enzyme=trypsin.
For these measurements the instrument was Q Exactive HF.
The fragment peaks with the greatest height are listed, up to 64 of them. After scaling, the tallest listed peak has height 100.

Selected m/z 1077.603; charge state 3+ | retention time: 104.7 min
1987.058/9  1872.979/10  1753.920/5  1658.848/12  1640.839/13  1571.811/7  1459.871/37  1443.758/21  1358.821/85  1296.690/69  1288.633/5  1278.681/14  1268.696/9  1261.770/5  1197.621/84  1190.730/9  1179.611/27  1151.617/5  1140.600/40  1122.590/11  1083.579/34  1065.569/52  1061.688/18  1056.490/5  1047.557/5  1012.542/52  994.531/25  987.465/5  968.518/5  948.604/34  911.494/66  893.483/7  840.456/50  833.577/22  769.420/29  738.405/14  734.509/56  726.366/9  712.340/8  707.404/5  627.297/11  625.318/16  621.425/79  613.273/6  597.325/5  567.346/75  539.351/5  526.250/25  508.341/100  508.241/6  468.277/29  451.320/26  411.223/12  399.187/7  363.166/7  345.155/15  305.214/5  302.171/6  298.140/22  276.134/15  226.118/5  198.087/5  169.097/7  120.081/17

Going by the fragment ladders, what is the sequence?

The precursor at m/z 1077.603 with charge 3+ has a neutral mass of 3229.787 Da.

The y ladder begins at 19.018 (water plus a proton) and is read from the C-terminus:
y1 451.320: +432.302 = K(+304.21)
y2 508.341: +57.021 = G
y3 621.425: +113.084 = L/I
y4 734.509: +113.084 = L/I
y5 833.577: +99.068 = V
y6 948.604: +115.027 = D
y7 1061.688: +113.084 = L/I
y8 1190.730: +129.042 = E
y9 1261.770: +71.040 = A
y10 1358.821: +97.051 = P
y11 1459.871: +101.050 = T
Remainder from the last y ion to MH+: 1770.92 = unidentified residues

b ions: N-terminus first, starting mass one proton (1.007):
b1 468.277: +467.270 = Y with the terminal +304.21
b2 567.346: +99.069 = V
b? 769.420: +202.074 = possibly A + M, or D + S (order not shown)
b? 840.456: +71.036 = A
b? 911.494: +71.038 = A
b? 1012.542: +101.048 = T
b? 1083.579: +71.037 = A
b? 1140.600: +57.021 = G
b? 1197.621: +57.021 = G
b? 1296.690: +99.069 = V
b? 1443.758: +147.068 = F
b? 1571.811: +128.053 = Q
b? 1658.848: +87.037 = S
b? 1872.979: +214.131 = possibly L/I + T (order not shown)

Given the precursor mass, the b ion at 1658.848 and the y ion at 1459.871 break bonds that are 113.08 apart: L/I

Reading, N- to C-terminus: [+304.2071]-YV<gap 202.074>AATAGGVFQSLTPAELDVLLGK[+304.2071] (unresolved stretches are given as masses). Mass does not tell L from I, so L stands for either.

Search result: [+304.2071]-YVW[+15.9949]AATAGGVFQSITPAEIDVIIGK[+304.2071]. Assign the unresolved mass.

202.074 Da is W[+15.9949], whose residues add up to 202.074.
Its calculated mass is 3229.788 Da, and the precursor gives 3229.787.

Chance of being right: 0.90
Annotation: 120.08 imm. F | 169.10 int. PA | 276.13 int. FQ | 298.14 int. PAE | 302.17 int. SIT | 305.21 tag ion | 345.16 int. W[+15.9949]AA | 363.17 int. FQS | 399.19 int. TPAE | 411.22 int. PAEI | 451.32 y1 | 468.28 b1 | 508.34 y2 | 526.25 int. PAEID | 539.35 a2 | 567.35 b2 | 621.43 y3 | 625.32 int. PAEIDV | 734.51 y4 | 769.42 b3 | 833.58 y5 | 840.46 b4 | 893.48 b5-H2O | 911.49 b5 | 948.60 y6 | 994.53 b6-H2O | 1012.54 b6 | 1061.69 y7 | 1065.57 b7-H2O | 1083.58 b7 | 1122.59 b8-H2O | 1140.60 b8 | 1179.61 b9-H2O | 1190.73 y8 | 1197.62 b9 | 1261.77 y9 | 1268.70 a10 | 1278.68 b10-H2O | 1296.69 b10 | 1358.82 y10 | 1443.76 b11 | 1459.87 y11 | 1571.81 b12 | 1640.84 b13-H2O | 1658.85 b13 | 1753.92 b14-H2O | 1872.98 b15